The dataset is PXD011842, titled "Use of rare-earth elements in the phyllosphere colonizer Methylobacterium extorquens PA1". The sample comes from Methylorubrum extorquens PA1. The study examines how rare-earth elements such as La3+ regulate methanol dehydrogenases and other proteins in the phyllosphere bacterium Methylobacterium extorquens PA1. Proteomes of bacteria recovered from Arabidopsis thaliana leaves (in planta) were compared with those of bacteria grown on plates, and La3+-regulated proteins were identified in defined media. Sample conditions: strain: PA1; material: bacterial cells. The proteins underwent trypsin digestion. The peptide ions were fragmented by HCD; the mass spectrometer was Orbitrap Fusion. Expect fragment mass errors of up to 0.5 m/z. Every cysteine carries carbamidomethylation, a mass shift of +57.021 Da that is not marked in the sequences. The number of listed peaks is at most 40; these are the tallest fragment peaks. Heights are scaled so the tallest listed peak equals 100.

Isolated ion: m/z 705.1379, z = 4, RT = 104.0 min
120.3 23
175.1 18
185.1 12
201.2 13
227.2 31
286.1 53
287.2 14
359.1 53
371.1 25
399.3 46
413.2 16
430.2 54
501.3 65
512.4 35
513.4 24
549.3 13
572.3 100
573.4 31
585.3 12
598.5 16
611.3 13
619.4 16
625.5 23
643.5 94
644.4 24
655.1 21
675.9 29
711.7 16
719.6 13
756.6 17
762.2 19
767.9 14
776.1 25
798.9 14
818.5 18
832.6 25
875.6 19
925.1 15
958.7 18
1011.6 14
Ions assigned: 175.1: y1, 286.1: b3, 359.1: y3, 399.3: b4, 413.2: y4-NH3, 430.2: y4, 501.3: y5, 512.4: b5, 572.3: y6, 573.4: y6 isotope, 625.5: b6, 643.5: y7, 644.4: y7 isotope, 675.9: y14-H2O++, 818.5: b15++
Candidates, best first:
1. ADVILIVGNRPWDGELIAEIAAAAPSR | probable, 90%
PTMs: none
Molecular formula: C126H205N35O38
Error: +1.4 ppm
Matched intensity: 60%
Cleavages seen: 11 of 26
Protein match: Tungsten-containing formylmethanofuran dehydrogenase, subunit B (Mext_1827, A0ABF7PFG9)
Protein's organism: Methylorubrum extorquens
Neutral mass: 2816.522 Da
Residues the ladder does not order: A1-V3, V7-E15, L16-I20, P25-S26